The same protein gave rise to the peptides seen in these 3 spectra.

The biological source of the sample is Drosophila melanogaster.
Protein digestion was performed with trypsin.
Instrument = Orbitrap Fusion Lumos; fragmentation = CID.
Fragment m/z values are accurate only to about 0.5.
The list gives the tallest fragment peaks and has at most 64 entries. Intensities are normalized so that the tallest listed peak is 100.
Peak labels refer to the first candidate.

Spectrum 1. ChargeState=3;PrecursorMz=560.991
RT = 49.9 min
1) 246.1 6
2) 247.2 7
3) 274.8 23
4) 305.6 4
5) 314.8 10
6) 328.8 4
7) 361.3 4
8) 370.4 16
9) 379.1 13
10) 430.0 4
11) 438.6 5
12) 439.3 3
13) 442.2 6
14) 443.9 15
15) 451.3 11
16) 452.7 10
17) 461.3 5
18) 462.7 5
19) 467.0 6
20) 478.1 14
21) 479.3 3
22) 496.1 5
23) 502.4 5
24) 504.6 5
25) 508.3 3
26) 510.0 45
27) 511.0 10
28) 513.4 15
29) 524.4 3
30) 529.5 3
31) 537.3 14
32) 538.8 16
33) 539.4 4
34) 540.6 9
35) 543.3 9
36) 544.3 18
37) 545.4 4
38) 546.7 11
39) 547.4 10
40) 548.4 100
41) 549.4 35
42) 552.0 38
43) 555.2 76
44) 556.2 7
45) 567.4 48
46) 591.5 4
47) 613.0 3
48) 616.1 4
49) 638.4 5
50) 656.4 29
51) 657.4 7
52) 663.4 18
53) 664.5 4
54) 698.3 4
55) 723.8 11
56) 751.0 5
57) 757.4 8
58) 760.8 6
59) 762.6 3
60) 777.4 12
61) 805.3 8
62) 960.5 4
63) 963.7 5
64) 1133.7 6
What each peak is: 274.8 = y2++; 328.8 = b3++; 370.4 = b4-H2O++; 379.1 = b4++; 442.2 = b1; 443.9 = b5-H2O++; 451.3 = y1; 452.7 = b5++; 462.7 = y5++; 510.0 = b6++; 513.4 = y6++; 543.3 = b2; 548.4 = y2; 549.4 = y2 isotope; 555.2 = parent-H2O+++; 567.4 = b7++; 616.1 = b8++; 638.4 = b3-H2O; 656.4 = b3; 657.4 = b3 isotope; 663.4 = y3; 664.5 = y3 isotope; 757.4 = b4; 777.4 = y4; 1133.7 = b7
Top hit: [TMTpro]-HTITFNDPK[TMTpro] 99%

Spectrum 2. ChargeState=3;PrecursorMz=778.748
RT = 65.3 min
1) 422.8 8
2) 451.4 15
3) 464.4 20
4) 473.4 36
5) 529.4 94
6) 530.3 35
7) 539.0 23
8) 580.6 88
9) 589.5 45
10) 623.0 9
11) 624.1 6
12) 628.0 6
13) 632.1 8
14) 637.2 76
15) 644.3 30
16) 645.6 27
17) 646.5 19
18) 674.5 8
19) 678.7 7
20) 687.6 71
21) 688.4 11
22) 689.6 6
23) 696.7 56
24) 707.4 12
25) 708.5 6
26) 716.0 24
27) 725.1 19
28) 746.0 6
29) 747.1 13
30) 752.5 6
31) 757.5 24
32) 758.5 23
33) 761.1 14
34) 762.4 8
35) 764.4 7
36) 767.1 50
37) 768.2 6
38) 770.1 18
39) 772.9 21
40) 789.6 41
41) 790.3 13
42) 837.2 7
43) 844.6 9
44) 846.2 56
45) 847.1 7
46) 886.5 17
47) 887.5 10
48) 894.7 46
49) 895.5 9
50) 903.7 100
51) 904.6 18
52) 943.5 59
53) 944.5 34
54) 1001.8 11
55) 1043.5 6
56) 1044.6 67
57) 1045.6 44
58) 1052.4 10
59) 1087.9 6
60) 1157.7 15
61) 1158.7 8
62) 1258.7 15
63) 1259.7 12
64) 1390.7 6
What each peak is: 422.8 = b5++; 473.4 = b6++; 529.4 = y5; 530.3 = y5 isotope; 539.0 = b7++; 589.5 = b8++; 644.3 = y6; 687.6 = b10-H2O++; 696.7 = b10++; 707.4 = b4; 708.5 = b4 isotope; 716.0 = b11-H2O++; 725.1 = b11++; 746.0 = y14++; 757.5 = y7; 772.9 = parent-H2O+++; 789.6 = b12++; 837.2 = b13-H2O++; 844.6 = b5; 846.2 = b13++; 886.5 = y8; 887.5 = y8 isotope; 894.7 = b14-H2O++; 903.7 = b14++; 943.5 = y9; 944.5 = y9 isotope; 1001.8 = b16++; 1044.6 = y10; 1045.6 = y10 isotope; 1052.4 = b17++; 1157.7 = y11; 1158.7 = y11 isotope; 1258.7 = y12; 1259.7 = y12 isotope
Top hit: [TMTpro]-TTVTHTMTLTGEIDPVTGR 99%

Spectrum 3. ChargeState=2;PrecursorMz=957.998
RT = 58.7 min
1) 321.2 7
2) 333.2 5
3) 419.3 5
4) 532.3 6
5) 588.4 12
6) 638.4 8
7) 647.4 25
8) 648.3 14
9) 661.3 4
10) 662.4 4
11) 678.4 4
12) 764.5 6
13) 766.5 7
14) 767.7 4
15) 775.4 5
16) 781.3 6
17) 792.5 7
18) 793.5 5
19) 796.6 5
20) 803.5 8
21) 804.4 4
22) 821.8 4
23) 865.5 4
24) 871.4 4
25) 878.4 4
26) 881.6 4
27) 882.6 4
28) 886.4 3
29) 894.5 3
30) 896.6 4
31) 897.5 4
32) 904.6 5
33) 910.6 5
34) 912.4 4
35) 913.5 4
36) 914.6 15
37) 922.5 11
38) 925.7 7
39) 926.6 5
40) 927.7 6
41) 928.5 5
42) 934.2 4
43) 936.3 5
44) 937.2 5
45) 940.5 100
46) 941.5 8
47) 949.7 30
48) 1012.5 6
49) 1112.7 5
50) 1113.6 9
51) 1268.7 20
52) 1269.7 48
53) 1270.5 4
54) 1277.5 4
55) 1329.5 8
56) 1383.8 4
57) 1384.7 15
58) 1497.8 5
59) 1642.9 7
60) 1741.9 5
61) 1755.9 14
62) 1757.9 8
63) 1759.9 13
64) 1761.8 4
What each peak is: 419.3 = b1; 647.4 = b3; 661.3 = y5; 775.4 = a5; 803.5 = b5; 804.4 = b5 isotope; 886.4 = b6-H2O; 904.6 = b6; 1112.7 = y9; 1268.7 = y11
Top hit: [TMTpro]-NIDGVTHNVEEEVR 99%

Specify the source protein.
Protein 4.1 homolog (cora, Q9V8R9).